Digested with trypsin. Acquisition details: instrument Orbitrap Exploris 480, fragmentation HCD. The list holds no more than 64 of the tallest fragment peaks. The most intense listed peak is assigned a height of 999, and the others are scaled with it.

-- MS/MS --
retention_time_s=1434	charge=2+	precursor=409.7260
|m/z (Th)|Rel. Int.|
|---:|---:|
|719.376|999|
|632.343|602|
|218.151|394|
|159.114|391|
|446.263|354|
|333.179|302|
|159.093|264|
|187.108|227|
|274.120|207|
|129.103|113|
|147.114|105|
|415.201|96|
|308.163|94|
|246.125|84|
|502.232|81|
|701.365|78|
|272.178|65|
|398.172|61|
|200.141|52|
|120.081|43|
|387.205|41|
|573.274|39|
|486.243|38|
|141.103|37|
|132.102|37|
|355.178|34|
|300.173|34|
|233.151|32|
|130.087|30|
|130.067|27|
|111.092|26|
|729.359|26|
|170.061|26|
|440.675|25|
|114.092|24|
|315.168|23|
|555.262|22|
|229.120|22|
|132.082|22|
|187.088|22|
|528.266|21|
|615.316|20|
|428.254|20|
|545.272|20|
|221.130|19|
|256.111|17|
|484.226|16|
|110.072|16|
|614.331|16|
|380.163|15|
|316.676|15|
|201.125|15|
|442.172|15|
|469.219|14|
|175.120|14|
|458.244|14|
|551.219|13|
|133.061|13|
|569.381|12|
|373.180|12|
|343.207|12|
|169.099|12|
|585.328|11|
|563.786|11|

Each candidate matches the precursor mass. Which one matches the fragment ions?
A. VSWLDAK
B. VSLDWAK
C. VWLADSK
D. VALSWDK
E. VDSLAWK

A, peptide VSWLDAK. Matched b and y ions per candidate: 8 for A, 6 for B, 2 for C, 2 for D and 2 for E.

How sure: very strong, 99%
Ion assignments: y(6) at 719.376, y(5) at 632.343, y(2) at 218.151, a(2) at 159.114, y(4) at 446.263, y(3) at 333.179, W immonium at 159.093, b(2) at 187.108, internal-SW at 274.120, y(1)-H2O at 129.103, y(1) at 147.114, internal-WLD at 415.201, y(5)-NH3++ at 308.163, internal-SW-CO at 246.125, internal-SWLD at 502.232, y(6)-H2O at 701.365, internal-WL-CO at 272.178, y(2)-H2O at 200.141, internal-SWL at 387.205, b(3)-H2O at 355.178, internal-WL at 300.173, y(1)-NH3 at 130.087, y(3)-H2O at 315.168, internal-LD at 229.120, y(5)-NH3 at 615.316, y(4)-H2O at 428.254, internal-SW-H2O at 256.111, y(5)-H2O at 614.331, y(5)++ at 316.676, y(2)-NH3 at 201.125, b(2)-H2O at 169.099